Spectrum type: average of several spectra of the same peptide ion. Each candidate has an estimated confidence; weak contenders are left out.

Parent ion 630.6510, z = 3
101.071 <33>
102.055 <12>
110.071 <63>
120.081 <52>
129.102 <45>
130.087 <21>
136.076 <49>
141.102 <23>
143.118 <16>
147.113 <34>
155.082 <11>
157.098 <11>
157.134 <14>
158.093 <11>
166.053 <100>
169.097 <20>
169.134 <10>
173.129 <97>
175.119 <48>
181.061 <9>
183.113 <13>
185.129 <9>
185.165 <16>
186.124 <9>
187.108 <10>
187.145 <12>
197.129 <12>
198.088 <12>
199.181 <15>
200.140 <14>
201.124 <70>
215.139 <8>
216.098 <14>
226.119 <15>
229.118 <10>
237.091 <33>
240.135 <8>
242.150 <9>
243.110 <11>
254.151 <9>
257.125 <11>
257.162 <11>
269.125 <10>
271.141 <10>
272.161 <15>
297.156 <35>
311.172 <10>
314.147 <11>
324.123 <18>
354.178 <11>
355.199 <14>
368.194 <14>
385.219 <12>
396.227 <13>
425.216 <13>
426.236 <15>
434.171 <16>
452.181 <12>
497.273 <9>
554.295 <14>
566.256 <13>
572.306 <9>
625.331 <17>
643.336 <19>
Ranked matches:
- SLATAAGAVAGGVAGQGVQSAM[Oxidation]	0.90
PTMs: oxidation on M22
Calculated mass: 1888.9313 Da
Source protein: Outer membrane lipoprotein SlyB (slyB, P0A905)
Location: 85-106
Taxon: Escherichia coli
Matched peaks:
101.071 <33> (Imm-Q)
102.055 <12> (y1-64)
110.071 <63> (?)
120.081 <52> (?)
129.102 <45> (?)
130.087 <21> (?)
136.076 <49> (?)
141.102 <23> (?)
143.118 <16> (?)
147.113 <34> (?)
155.082 <11> (?)
157.098 <11> (?)
157.134 <14> (?)
158.093 <11> (?)
166.053 <100> (y1)
169.097 <20> (?)
169.134 <10> (?)
173.129 <97> (a2)
175.119 <48> (?)
181.061 <9> (?)
183.113 <13> (b2-18)
185.129 <9> (?)
185.165 <16> (?)
186.124 <9> (?)
187.108 <10> (?)
187.145 <12> (?)
197.129 <12> (?)
198.088 <12> (?)
199.181 <15> (?)
200.140 <14> (?)
201.124 <70> (b2)
215.139 <8> (?)
216.098 <14> (?)
226.119 <15> (?)
229.118 <10> (?)
237.091 <33> (y2)
240.135 <8> (?)
242.150 <9> (int. AVA)
243.110 <11> (int. GQG)
254.151 <9> (b3-18)
257.125 <11> (int. AGQ)
257.162 <11> (?)
269.125 <10> (?)
271.141 <10> (int. AAGA)
272.161 <15> (b3)
297.156 <35> (?)
311.172 <10> (?)
314.147 <11> (int. AGQG)
324.123 <18> (y3)
354.178 <11> (?)
355.199 <14> (b4-18)
368.194 <14> (?)
385.219 <12> (?)
396.227 <13> (?)
425.216 <13> (?)
426.236 <15> (b5-18)
434.171 <16> (y4-18)
452.181 <12> (y4)
497.273 <9> (b6-18)
554.295 <14> (b7-18)
566.256 <13> (?)
572.306 <9> (b7)
625.331 <17> (b8-18)
643.336 <19> (b8)

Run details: The material is from Escherichia coli. MS/MS fragmentation: HCD.